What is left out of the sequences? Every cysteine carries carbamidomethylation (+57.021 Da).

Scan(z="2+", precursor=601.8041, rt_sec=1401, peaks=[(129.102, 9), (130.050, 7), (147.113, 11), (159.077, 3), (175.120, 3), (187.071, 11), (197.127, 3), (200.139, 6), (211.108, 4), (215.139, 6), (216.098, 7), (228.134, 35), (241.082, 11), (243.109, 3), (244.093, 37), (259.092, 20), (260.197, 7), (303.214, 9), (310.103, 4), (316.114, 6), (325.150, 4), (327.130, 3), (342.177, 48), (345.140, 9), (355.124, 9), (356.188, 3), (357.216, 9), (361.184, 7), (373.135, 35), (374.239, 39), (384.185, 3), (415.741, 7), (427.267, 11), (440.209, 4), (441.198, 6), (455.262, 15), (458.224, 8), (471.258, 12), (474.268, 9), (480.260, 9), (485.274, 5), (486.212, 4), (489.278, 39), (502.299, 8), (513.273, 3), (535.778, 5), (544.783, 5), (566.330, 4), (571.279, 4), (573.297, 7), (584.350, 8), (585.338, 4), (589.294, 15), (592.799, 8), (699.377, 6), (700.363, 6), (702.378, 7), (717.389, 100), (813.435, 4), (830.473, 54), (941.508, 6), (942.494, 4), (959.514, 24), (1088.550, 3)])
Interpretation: GGEEIDLGERK
Estimated probability: 99%
Elemental formula: C49H83N15O20
Calculated monoisotopic mass: 1201.5939 Da
Precursor error: -0.2 ppm
Bond coverage: 8 of 10
Peak annotations:
717.389 y6
830.473 y7
489.278 y4
244.093 b3
373.135 b4
959.514 y8
259.092 internal EE
241.082 internal EE-18
147.113 y1
187.071 internal GE
303.214 y2
480.260 y8^2
355.124 b4-18
345.140 a4
129.102 y1-18
584.350 y5-18
592.799 precursor-18^2
573.297 y10^2
415.741 y7^2
216.098 a3
316.114 internal GEE
699.377 y6-18
941.508 y8-18
700.363 y6-17
544.783 y9^2
535.778 y9-18^2
585.338 y5-17
942.494 y8-17
1088.550 y9
159.077 internal GE-28

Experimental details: Experimental condition: organism: Metallosphaera javensis; material: whole cells; treatment: none (host monoculture). Proteolysis: trypsin. Fragmentation by HCD; spectra measured on Orbitrap Exploris 480.